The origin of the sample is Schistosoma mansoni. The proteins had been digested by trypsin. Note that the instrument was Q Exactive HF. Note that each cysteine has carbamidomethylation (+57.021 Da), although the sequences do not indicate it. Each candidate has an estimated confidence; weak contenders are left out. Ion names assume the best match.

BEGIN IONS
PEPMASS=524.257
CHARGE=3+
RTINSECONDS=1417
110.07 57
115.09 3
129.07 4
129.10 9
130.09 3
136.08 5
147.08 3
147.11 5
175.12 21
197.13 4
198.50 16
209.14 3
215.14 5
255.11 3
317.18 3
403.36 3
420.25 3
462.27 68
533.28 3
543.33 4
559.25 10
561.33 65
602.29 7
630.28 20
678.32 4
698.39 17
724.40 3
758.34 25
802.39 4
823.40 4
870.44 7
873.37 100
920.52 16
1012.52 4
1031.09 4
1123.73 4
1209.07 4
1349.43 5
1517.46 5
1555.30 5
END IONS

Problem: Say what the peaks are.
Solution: b9 873.37; y4 462.27; y5 561.33; immonium H 110.07; b8 758.34; y1 175.12; b6 630.28; y6 698.39; b5 559.25; y8 870.44; a6 602.29; y10 1012.52; int. AG 129.07; y5-H2O 543.33; b2-NH3 255.11

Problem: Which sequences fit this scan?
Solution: DRDTAAAGDHVSSIR
Confidence: near certain

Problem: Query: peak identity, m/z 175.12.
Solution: The identity of the m/z 175.12 peak is y1: the last residue (R), charge 1+.

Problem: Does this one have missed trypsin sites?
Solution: 1 altogether: after R2.